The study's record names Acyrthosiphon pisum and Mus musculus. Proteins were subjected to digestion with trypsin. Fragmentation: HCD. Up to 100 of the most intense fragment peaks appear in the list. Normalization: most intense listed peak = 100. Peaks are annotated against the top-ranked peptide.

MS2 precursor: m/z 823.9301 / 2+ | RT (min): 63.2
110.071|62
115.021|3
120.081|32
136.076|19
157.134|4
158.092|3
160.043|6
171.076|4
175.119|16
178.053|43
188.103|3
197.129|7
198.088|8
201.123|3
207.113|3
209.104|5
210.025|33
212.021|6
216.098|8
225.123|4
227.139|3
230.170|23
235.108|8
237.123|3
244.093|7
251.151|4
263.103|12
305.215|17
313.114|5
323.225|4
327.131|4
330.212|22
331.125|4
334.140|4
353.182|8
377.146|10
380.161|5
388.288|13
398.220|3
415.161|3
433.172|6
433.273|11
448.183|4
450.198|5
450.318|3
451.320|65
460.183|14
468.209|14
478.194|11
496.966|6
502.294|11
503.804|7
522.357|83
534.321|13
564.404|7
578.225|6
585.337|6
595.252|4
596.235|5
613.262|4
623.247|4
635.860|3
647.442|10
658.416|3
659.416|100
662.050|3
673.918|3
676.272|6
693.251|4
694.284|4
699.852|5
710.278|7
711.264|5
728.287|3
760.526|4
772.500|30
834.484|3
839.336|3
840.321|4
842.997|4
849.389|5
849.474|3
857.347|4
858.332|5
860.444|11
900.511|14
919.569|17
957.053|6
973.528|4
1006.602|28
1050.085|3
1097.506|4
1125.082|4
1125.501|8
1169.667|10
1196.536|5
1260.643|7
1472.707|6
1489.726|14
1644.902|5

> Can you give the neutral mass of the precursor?
First m/z − 1.00728, then × 2: 1645.846 Da.

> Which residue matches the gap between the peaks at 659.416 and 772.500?
A gap of 113.084 fits leucine or isoleucine (L/I), residue mass 113.084.

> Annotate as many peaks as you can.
{"451.320": "y1", "522.357": "y2", "659.416": "y3", "772.500": "y4", "919.569": "y5", "1006.602": "y6", "503.804": "y6++", "1169.667": "y7", "585.337": "y7++", "635.860": "y8++", "263.103": "b2", "377.146": "b3", "478.194": "b4", "728.287": "b6", "1125.501": "b9", "1196.536": "b10", "460.183": "b4-H2O", "623.247": "b5-H2O", "710.278": "b6-H2O", "711.264": "b6-NH3", "857.347": "b7-H2O", "858.332": "b7-NH3", "235.108": "a2", "450.198": "a4", "1097.506": "a9", "188.103": "internal NT-CO", "198.088": "internal NT-H2O", "209.104": "internal HA", "216.098": "internal NT", "251.151": "internal IH", "313.114": "internal DNT-H2O", "331.125": "internal DNT", "398.220": "internal FIH", "110.071": "imm. H", "120.081": "imm. F", "136.076": "imm. Y", "305.215": "cleaved tag"}

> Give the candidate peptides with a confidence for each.
FDNTYSFIHAK(tmtpro), very high, 99%